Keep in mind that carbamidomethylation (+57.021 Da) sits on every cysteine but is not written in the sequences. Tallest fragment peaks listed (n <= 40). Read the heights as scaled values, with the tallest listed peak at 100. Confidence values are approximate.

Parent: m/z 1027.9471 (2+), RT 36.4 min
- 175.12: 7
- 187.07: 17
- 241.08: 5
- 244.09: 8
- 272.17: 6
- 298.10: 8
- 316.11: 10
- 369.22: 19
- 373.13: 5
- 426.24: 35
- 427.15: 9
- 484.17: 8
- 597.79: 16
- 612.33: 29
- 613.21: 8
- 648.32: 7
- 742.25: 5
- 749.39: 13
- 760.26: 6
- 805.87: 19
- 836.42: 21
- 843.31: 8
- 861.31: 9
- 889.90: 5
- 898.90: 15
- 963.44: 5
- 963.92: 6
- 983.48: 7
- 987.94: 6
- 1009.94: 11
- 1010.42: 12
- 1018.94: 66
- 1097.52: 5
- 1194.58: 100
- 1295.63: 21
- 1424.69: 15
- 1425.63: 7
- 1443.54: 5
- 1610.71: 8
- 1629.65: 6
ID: EEGEGEETPNFSHWGPPR (very strong, 99%)
Elemental formula: C89H123N25O32
Calculated monoisotopic mass: 2053.8766 Da
Precursor mass error: +1.5 ppm
Explained intensity: 92%
Identified fragments:
175.12 y1
187.07 internal-EG
241.08 b2-H2O
244.09 internal-GEG
272.17 y2
298.10 b3-H2O
316.11 b3
369.22 y3
373.13 internal-EGEG
426.24 y4
427.15 b4-H2O
484.17 b5-H2O
597.79 y10++
612.33 y5
613.21 b6-H2O
648.32 y11++
742.25 b7-H2O
749.39 y6
760.26 b7
805.87 y14++
836.42 y7
843.31 b8-H2O
861.31 b8
889.90 y16-H2O++
898.90 y16++
963.44 y17++
983.48 y8
1018.94 precursor-H2O++
1097.52 y9
1194.58 y10
1295.63 y11
1424.69 y12
1610.71 y14
1629.65 b14

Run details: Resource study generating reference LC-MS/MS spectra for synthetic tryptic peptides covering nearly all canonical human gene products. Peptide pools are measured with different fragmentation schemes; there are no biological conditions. Conditions of this sample: run type: standard. Fragmented using HCD. The peptides are synthetic standards.